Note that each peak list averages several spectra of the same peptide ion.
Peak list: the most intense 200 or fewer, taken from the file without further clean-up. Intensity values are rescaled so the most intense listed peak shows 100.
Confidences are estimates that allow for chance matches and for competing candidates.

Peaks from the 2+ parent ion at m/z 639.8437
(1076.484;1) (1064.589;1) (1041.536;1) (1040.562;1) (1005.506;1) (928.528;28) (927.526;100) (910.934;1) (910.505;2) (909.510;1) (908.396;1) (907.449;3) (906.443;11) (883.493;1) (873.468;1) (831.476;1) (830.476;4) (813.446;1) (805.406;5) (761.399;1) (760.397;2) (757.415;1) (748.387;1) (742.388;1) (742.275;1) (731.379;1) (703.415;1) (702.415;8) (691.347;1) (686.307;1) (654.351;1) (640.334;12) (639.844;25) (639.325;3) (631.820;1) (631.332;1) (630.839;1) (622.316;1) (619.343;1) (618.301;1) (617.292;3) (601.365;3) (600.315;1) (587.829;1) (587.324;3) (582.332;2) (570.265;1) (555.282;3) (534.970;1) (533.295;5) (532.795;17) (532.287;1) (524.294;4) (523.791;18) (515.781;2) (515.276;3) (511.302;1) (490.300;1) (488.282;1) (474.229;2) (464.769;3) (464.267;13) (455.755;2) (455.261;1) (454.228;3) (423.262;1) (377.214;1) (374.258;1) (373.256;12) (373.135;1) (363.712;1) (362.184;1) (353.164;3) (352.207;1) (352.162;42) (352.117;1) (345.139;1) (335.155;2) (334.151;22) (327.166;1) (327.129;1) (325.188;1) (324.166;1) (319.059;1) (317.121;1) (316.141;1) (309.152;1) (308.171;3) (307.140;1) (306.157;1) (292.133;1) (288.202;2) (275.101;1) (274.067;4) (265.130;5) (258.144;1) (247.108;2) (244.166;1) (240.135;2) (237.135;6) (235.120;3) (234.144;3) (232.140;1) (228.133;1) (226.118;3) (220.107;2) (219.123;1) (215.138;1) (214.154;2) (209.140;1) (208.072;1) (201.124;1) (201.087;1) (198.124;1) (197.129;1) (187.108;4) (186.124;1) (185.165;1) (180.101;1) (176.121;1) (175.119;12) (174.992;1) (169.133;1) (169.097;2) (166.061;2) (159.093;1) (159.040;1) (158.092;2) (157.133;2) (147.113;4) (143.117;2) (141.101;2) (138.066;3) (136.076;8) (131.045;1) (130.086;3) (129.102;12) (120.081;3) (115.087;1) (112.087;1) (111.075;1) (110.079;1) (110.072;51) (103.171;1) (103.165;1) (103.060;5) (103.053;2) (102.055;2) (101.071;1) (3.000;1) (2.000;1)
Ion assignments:
101.071,Q immonium
110.072,H immonium
111.075,H immonium 13C
112.087,R-NH3 immonium
158.092,y1-NH3
159.093,y1-NH3 13C
175.119,y1
176.121,y1 13C
187.108,a2
197.129,int TL-H2O
198.124,int PQ-CO
209.140,int VH-CO
215.138,int TL
226.118,int PQ
235.120,int HP
237.135,int VH
309.152,int PQT-H2O
324.166,a3
327.166,int PQT
334.151,b3-H2O
335.155,b3-H2O 13C
352.162,b3
353.164,b3 13C
373.256,y3
374.258,y3 13C
455.261,y8-H2O^2+
455.755,y8-NH3^2+
464.267,y8^2+
464.769,y8^2+ 13C
488.282,y4
523.791,y9-H2O^2+
524.294,y9-H2O^2+ 13C
532.795,y9^2+
533.295,y9^2+ 13C
555.282,int PQTLD
582.332,y10^2+
601.365,y5
630.839,prec-H2O^2+
631.332,prec-NH3^2+
639.844,prec^2+
654.351,int PQTLDV
702.415,y6
703.415,y6 13C
813.446,y7-NH3
830.476,y7
831.476,y7 13C
909.510,y8-H2O
910.505,y8-NH3
927.526,y8
928.528,y8 13C
1005.506,b9
1064.589,y9
Peptide: DVHPQTLDVVR
Estimated probability: 99%
Other contenders: none found
Modified residues: none | Elemental formula: C55H91N17O18 | Calculated monoisotopic mass: 1277.6728 Da | Intensity explained: 71%

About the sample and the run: Organism of origin: Escherichia coli. Peptides were fragmented with HCD.